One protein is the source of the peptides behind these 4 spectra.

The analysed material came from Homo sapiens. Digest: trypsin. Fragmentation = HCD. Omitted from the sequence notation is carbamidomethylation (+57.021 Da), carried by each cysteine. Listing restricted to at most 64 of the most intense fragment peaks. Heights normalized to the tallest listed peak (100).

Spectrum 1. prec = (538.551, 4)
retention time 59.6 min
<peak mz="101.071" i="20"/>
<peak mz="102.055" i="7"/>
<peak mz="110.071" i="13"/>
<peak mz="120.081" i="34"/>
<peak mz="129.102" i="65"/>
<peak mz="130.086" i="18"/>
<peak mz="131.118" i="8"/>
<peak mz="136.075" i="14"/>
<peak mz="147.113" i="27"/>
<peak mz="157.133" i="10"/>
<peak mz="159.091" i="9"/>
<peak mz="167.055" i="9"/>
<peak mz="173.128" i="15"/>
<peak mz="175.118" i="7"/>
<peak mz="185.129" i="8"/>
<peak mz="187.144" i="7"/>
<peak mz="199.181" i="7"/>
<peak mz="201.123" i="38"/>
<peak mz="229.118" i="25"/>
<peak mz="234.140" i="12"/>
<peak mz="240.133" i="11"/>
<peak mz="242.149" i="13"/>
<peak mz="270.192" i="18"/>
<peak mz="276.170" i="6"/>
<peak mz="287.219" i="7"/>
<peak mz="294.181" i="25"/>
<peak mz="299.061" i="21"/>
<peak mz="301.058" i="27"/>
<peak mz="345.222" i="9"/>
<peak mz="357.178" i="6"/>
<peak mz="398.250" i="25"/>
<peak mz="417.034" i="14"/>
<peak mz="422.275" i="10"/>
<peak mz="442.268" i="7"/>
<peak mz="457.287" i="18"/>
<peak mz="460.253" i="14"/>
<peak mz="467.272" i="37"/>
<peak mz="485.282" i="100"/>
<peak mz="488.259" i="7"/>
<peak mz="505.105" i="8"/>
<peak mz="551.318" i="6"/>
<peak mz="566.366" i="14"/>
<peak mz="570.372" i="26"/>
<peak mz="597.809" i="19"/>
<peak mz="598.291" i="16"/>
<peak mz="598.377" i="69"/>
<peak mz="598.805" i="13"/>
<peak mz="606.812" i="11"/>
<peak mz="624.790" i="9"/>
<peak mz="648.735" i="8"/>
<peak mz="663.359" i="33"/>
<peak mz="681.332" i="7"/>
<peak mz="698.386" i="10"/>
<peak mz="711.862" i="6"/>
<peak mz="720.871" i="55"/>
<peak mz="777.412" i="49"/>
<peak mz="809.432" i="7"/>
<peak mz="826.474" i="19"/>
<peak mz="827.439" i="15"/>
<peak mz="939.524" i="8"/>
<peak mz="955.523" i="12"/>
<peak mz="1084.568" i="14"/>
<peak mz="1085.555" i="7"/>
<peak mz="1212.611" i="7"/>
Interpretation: RIQSLLDIQEKEFEKFK
Probability: 99%
Lower-ranked matches: n/a
Peak labels:
485.282,b4
129.102,y1-18
720.871,y11^2
777.412,y12^2
201.123,internal-SL
467.272,b4-18
120.081,imm. F
663.359,y10^2
147.113,y1
398.250,b3
294.181,y2
229.118,internal-LD
101.071,imm. Q
826.474,b7
597.809,y9-18^2
457.287,a4
270.192,b2
130.086,y1-17
173.128,internal-SL-28
1084.568,y8
242.149,internal-IQ
234.140,b4-18^2
955.523,y7
606.812,y9^2
698.386,y5
422.275,y3
442.268,internal-IQSL
102.055,imm. E
357.178,internal-DIQ
551.318,y4
711.862,y11-18^2
276.170,y2-18

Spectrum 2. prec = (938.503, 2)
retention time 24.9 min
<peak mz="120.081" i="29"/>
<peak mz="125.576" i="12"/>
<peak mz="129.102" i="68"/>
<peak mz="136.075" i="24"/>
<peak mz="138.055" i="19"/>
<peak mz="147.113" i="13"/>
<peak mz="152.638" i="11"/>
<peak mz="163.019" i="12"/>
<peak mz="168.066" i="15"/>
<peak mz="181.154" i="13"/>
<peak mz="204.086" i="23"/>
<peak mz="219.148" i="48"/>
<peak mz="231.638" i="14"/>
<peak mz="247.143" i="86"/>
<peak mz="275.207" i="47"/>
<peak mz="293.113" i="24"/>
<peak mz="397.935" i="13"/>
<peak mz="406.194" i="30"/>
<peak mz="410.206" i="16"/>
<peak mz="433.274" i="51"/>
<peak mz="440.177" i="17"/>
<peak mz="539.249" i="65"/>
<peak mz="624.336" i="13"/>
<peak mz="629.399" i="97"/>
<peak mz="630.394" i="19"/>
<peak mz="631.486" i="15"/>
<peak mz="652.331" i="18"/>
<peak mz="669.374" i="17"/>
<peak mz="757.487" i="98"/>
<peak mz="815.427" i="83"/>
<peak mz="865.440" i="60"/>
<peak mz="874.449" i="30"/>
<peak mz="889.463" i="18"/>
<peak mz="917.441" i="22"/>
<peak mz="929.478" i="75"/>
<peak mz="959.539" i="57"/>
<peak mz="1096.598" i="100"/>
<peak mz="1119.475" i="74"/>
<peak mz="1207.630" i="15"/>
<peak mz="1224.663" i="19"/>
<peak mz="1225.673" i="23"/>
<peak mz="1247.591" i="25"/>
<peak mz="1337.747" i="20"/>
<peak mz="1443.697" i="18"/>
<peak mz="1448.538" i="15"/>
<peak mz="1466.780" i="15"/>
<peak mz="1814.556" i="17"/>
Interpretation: VFYELQHSDKPVGTKK
Probability: 99%
Lower-ranked matches: n/a
Peak labels:
1096.598,y10
757.487,y7
629.399,y6
247.143,b2
815.427,y14^2
929.478,precursor-18^2
129.102,y1-18
539.249,b4
865.440,b15^2
959.539,y9
433.274,y4
219.148,a2
275.207,y2
406.194,internal-YEL
120.081,imm. F
1247.591,b10
136.075,imm. Y
293.113,internal-YE
1225.673,y11 13C
917.441,b7
1337.747,y12
1224.663,y11
652.331,b5
1443.697,b12
669.374,y12^2
440.177,internal-FYE
410.206,b3
1207.630,y11-17
1466.780,y13
624.336,a5
147.113,y1

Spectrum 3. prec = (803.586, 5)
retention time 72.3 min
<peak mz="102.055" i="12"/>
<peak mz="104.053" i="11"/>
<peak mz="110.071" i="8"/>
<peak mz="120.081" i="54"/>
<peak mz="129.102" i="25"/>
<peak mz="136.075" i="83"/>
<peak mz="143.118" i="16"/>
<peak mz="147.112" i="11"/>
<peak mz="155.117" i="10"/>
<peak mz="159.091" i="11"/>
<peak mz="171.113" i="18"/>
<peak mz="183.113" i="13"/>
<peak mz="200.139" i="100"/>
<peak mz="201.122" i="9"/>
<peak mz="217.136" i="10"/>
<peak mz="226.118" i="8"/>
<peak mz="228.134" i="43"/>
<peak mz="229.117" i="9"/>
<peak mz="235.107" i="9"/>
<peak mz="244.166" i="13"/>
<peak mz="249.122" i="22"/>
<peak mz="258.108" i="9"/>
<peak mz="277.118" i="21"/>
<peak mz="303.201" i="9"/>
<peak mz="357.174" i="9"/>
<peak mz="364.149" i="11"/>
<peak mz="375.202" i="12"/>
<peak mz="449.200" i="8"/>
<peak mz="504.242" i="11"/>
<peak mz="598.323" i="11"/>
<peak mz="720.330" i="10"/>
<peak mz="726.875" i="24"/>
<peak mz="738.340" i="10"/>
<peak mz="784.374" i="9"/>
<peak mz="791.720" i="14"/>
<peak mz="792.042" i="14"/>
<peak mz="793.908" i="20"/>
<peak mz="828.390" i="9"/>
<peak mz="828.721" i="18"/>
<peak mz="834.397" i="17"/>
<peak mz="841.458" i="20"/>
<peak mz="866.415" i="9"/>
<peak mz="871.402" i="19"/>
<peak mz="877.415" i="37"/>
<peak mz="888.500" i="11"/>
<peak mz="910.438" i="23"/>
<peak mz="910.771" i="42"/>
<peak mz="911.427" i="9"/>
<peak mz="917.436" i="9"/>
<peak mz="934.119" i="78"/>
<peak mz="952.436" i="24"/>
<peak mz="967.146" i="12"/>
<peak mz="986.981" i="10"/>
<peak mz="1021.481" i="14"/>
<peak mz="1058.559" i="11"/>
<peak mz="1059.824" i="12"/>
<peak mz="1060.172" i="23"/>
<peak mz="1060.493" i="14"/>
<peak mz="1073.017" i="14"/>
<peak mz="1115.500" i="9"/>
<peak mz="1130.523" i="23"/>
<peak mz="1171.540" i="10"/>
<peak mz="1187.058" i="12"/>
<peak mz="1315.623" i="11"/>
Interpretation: NIFESFVDYVAVEQLDGDNKYDAGEHGLQEAEKGVK
Probability: 99%
Lower-ranked matches: n/a
Peak labels:
200.139,a2
136.075,imm. Y
934.119,y26^3
120.081,imm. F
228.134,b2
910.771,y25^3 13C
877.415,y24^3
129.102,y1-18
952.436,b8
726.875,y14^2
1130.523,y21^2
910.438,y25^3
249.122,internal-FE-28
277.118,internal-FE
171.113,internal-VA
834.397,y23^3
143.118,internal-VA-28
1073.017,y20^2
791.720,y22^3
1021.481,y28^3
102.055,imm. E
375.202,b3
1187.058,y22^2
967.146,y27^3
1059.824,y29^3
598.323,y11^2
1315.623,y24^2
364.149,internal-FES
147.112,y1
504.242,b4
720.330,b6-18
986.981,y18^2
738.340,b6
784.374,y15^2
1115.500,b9
229.117,internal-VE
258.108,internal-EQ
235.107,internal-SF
303.201,y3
357.174,internal-VEQ
201.122,internal-VE-28
110.071,imm. H
449.200,internal-SFVD

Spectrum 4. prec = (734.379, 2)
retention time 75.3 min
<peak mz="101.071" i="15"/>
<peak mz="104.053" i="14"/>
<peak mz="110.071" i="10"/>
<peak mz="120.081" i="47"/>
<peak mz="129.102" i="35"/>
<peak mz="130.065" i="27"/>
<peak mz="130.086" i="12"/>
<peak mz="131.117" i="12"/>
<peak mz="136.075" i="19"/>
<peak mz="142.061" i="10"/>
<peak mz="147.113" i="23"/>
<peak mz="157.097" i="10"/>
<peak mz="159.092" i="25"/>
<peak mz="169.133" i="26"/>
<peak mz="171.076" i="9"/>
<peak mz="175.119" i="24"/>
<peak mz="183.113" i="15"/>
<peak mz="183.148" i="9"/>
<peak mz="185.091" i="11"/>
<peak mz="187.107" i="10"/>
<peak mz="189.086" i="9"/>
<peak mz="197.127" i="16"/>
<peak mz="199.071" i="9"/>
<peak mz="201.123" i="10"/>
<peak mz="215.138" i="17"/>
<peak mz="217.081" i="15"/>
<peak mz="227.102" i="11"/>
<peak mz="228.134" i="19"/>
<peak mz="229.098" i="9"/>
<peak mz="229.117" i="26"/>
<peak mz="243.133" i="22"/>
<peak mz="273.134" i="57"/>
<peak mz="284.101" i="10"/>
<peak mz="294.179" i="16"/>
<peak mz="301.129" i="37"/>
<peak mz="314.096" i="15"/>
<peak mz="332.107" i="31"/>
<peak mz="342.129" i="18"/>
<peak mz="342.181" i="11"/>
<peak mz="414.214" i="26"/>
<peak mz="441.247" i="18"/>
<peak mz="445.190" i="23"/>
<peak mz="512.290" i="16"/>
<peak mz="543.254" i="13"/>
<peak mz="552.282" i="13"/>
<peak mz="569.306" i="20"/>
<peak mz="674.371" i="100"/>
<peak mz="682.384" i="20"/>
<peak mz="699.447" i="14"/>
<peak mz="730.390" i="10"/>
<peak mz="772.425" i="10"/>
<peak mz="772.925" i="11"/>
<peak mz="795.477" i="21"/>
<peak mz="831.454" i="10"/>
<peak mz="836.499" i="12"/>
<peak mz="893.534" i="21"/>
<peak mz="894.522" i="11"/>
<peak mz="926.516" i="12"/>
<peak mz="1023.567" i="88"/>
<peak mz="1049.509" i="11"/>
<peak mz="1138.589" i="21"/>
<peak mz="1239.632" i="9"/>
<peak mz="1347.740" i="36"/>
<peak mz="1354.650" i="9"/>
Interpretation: LN(deam)TDPMLLQFFK
Probability: 99%
Lower-ranked matches: n/a
Peak labels:
1023.567,y8
120.081,imm. F
129.102,y1-18
332.107,internal-N(deam)TD
229.117,b2
445.190,b4
147.113,y1
795.477,y6
1138.589,y9
569.306,y4
682.384,y5
441.247,y3
512.290,y8^2
294.179,y2
101.071,imm. Q
314.096,internal-N(deam)TD-18
104.053,imm. M
552.282,y4-17
130.086,y1-17
926.516,y7
342.181,internal-PML
730.390,internal-PMLLQF
201.123,a2
1354.650,y11
1239.632,y10

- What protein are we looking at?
  Ubiquitin carboxyl-terminal hydrolase 7 (USP7, Q93009).

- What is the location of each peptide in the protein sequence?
  VFYELQHSDKPVGTKK (263-278), NIFESFVDYVAVEQLDGDNKYDAGEHGLQEAEKGVK (359-394), LNTDPMLLQFFK (830-841), RIQSLLDIQEKEFEKFK (1023-1039).

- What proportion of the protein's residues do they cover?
  Residue count: 81 covered of 1102 total (7%).